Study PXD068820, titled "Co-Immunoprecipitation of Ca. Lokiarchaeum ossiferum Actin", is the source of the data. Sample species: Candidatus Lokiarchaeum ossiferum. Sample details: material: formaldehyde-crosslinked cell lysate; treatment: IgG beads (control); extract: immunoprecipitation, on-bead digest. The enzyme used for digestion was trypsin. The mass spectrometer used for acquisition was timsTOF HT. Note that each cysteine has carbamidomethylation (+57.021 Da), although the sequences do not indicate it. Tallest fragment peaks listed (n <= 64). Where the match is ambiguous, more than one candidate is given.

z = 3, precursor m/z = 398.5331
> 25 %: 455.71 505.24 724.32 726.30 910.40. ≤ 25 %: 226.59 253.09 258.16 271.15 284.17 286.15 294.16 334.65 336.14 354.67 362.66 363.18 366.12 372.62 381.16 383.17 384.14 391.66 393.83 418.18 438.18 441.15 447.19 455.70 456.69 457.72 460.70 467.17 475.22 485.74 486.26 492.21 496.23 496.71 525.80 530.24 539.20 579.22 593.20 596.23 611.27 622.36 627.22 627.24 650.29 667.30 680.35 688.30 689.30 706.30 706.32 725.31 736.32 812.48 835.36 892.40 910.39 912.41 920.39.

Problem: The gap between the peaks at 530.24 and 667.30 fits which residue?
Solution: Delta = 137.06; match: histidine (H) (residue mass 137.06).

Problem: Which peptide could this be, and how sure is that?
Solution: AIVWGHMDHK
Conf.: secure, 99%

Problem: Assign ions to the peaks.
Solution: {"y2": 284.17, "y4": 530.24, "y5": 667.30, "y6": 724.32, "y6^2+": 362.66, "y7": 910.40, "y8^2+": 505.24, "b8^2+": 455.71, "y6-H2O": 706.30, "y7-NH3^2+": 447.19, "y8-H2O^2+": 496.23, "b8-H2O": 892.40, "internal WGH": 381.16, "internal GHMD": 441.15}

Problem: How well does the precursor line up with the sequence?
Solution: -3.1 ppm, based on a calculated m/z of 398.5343.

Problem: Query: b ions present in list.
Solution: b8.

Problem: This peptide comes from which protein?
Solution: Metallohydrolase (NEF87_002243, A0ABY6HR24), residues 376 to 385.